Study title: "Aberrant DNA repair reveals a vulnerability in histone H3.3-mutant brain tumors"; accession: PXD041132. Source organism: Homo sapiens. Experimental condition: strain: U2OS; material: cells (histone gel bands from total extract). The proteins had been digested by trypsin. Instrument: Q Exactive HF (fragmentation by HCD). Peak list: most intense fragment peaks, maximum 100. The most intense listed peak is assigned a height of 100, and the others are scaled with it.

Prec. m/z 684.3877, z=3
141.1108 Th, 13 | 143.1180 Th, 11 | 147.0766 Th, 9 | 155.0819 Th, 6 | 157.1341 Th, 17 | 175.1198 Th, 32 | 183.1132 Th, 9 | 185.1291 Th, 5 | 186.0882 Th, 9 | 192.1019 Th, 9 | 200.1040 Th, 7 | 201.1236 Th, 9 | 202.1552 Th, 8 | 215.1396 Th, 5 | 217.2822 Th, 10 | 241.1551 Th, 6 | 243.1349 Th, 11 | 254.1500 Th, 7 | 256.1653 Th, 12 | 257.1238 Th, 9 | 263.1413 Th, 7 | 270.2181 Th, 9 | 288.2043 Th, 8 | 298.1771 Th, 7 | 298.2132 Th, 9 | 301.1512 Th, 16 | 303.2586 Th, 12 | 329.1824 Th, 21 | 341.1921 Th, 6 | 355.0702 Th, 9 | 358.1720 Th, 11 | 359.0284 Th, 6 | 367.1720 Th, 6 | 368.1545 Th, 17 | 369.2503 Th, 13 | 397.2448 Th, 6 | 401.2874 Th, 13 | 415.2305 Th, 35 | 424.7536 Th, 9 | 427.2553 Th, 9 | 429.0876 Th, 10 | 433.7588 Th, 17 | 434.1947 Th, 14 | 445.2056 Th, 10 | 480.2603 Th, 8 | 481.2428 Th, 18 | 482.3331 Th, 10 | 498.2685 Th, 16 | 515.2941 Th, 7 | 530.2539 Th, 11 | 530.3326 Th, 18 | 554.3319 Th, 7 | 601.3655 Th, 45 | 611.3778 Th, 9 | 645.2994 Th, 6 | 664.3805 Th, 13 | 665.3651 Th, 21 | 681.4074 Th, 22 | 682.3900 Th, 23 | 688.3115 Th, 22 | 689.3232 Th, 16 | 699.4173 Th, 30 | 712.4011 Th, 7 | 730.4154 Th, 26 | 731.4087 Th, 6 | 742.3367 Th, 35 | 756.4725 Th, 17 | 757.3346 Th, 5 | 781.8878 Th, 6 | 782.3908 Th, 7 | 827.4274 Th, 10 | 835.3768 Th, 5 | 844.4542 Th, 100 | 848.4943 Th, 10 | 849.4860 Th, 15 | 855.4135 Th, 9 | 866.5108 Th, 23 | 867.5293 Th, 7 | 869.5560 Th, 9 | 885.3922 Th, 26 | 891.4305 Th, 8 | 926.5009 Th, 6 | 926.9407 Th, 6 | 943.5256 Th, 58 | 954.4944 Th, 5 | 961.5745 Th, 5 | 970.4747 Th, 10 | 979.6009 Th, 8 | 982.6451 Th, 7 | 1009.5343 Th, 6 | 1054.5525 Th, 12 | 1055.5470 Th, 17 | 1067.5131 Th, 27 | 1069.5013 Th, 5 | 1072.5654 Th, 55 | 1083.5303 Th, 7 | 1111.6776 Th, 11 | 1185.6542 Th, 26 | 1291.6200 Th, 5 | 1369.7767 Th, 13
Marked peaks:
175.12	y1
288.20	y2
401.29	y3
530.33	y4
601.37	y5
730.42	y6
844.45	y7
943.53	y8
1072.57	y9
1185.65	y10
1369.78	y11
200.10	b2
257.12	b3
498.27	b5
682.39	b6
866.51	b7
433.76	b7 2+
979.60	b8
712.40	y6-H2O
827.43	y7-NH3
926.50	y8-NH3
1054.55	y9-H2O
1055.55	y9-NH3
367.17	b4-H2O
368.15	b4-NH3
480.26	b5-H2O
481.24	b5-NH3
664.38	b6-H2O
665.37	b6-NH3
848.49	b7-H2O
849.49	b7-NH3
424.75	b7-H2O 2+
961.57	b8-H2O
186.09	internal GQ
215.14	internal LE-CO
243.13	internal LE
270.22	internal IK[Propionyl]-CO
298.21	internal IK[Propionyl]
369.25	internal K[Propionyl]K[Propionyl]
427.26	internal K[Propionyl]LE
482.33	internal IK[Propionyl]K[Propionyl]
611.38	internal K[Propionyl]K[Propionyl]LE
Possible sequences:
1) QAGQIK[Propionyl]K[Propionyl]LEVNEAELLR	0.90
Mods: propionylation on K6 and propionylation on K7
Calculated mass: 2050.1423 Da
Backbone bonds with an ion: 14 of 16
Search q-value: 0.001
Protein: Caveolae-associated protein 1 (CAVIN1, Q6NZI2)
Precursor neutral mass: 2050.141 Da
Order not shown by the fragments: Q1-A2, Q4-I5